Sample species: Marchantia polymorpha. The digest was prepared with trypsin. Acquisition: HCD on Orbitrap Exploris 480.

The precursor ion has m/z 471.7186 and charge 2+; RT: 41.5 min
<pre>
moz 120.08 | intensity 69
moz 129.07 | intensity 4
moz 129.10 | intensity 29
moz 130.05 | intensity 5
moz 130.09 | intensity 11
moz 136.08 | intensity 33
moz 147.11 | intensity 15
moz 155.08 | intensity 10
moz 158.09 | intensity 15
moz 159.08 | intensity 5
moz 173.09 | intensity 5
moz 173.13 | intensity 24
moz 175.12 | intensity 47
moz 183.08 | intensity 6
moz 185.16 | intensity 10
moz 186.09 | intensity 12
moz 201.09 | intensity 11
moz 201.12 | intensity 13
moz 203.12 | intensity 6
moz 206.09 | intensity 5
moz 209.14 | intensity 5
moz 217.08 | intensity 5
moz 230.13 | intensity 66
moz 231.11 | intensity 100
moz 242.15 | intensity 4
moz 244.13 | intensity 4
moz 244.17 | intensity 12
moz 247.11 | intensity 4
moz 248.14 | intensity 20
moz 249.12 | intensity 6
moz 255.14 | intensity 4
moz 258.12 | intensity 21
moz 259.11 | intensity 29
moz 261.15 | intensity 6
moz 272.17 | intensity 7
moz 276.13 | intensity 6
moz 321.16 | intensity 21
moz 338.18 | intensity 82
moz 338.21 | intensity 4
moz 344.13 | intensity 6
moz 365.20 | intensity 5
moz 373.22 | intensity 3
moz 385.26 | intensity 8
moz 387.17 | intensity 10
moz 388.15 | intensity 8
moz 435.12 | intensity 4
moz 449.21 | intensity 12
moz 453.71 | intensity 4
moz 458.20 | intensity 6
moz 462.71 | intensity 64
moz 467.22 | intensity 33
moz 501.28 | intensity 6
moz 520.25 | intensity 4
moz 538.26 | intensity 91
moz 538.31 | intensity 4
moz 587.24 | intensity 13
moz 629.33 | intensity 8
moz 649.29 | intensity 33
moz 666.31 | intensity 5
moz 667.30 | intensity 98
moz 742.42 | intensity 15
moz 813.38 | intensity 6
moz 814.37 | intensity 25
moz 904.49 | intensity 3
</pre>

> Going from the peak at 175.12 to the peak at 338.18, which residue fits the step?
With a residue mass of 163.06, tyrosine (Y) matches the gap of 163.06.

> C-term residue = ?
Arginine, R.

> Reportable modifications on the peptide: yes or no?
Negative.

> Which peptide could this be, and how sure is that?
- QFEAEYR 99%

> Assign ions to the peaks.
667.30 y5, 538.26 y4, 338.18 y2, 120.08 immonium F, 462.71 precursor-18(2+), 175.12 y1, 467.22 y3, 649.29 y5-18, 136.08 immonium Y, 259.11 b2-17, 814.37 y6, 258.12 b2-18, 321.16 y2-17, 248.14 a2, 158.09 y1-17, 587.24 b5-18, 449.21 y3-18, 201.09 internal EA, 387.17 b3-18, 388.15 b3-17, 458.20 b4-18, 276.13 b2, 183.08 internal EA-18, 173.09 internal EA-28, 520.25 y4-18